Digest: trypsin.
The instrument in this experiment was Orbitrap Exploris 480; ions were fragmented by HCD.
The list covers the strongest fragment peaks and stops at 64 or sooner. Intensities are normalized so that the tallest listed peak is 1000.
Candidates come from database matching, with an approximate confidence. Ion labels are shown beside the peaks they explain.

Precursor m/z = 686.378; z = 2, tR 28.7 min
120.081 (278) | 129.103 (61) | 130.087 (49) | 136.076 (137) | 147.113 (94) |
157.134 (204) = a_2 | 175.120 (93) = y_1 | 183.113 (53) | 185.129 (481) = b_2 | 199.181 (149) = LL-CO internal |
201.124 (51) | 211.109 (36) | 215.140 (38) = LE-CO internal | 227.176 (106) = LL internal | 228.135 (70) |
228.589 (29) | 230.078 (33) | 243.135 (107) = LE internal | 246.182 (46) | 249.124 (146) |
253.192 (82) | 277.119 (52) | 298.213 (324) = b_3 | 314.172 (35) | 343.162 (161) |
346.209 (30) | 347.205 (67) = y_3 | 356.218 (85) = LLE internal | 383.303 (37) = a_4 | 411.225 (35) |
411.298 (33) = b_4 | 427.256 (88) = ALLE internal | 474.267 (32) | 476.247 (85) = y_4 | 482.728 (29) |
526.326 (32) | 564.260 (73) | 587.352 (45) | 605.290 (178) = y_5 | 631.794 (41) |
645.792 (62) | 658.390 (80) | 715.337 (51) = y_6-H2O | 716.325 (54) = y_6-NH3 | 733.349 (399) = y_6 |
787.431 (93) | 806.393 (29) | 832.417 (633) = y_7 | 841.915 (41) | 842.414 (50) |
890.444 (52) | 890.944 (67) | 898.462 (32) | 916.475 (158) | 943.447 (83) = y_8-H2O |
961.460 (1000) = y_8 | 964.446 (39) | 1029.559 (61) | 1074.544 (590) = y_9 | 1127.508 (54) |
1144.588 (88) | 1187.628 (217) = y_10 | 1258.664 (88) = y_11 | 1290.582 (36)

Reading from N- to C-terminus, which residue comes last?
That is arginine (R).

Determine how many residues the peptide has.
12 residues in total.

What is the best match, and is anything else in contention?
LALLEVQEETAR
Certainty: almost certain
Probable second peptide in the scan: LNDLEEALQQAK/2 at m/z 686.36, with y_1 147.113, b_2 228.135, b_3 343.162, y_3 346.209, y_4 474.267, y_5 587.352, y_6 658.390, y_7 787.431, y_8 916.475, y_9 1029.559, y_10 1144.588